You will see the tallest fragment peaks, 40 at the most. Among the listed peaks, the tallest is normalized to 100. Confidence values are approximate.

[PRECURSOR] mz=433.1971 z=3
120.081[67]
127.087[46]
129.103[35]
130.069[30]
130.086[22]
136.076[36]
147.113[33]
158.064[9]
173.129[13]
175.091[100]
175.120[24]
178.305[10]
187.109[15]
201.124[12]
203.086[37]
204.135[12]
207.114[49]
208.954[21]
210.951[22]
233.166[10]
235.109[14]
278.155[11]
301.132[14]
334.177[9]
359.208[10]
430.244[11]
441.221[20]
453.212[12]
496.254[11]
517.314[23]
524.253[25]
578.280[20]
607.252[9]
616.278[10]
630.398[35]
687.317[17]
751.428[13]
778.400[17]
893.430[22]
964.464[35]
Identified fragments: 175.091 (a2), 203.086 (b2), 136.076 (immonium Y), 129.103 (y1-H2O), 964.464 (y8), 147.113 (y1), 130.086 (y1-NH3), 893.430 (y7), 578.280 (y4), 441.221 (y3), 778.400 (y6), 453.212 (int. DSLH), 278.155 (y2)
ID: MAMADSLHYMK
Reliability: high
Elemental formula: C55H88N14O16S3; Calculated monoisotopic mass: 1296.5665 Da; Intensity explained: 43%; Cleavages seen: 8 of 10; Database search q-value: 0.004; Observed mass: 1296.569 Da; Stretches of unproven order: M1-A2, S6-L7

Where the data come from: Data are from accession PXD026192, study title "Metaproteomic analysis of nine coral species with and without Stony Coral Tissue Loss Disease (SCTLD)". Conditions of this sample: organism: Pseudodiploria strigosa; material: coral nubbin (tissue with skeleton). The protease used was trypsin. The mass spectrometer was Orbitrap Fusion Lumos.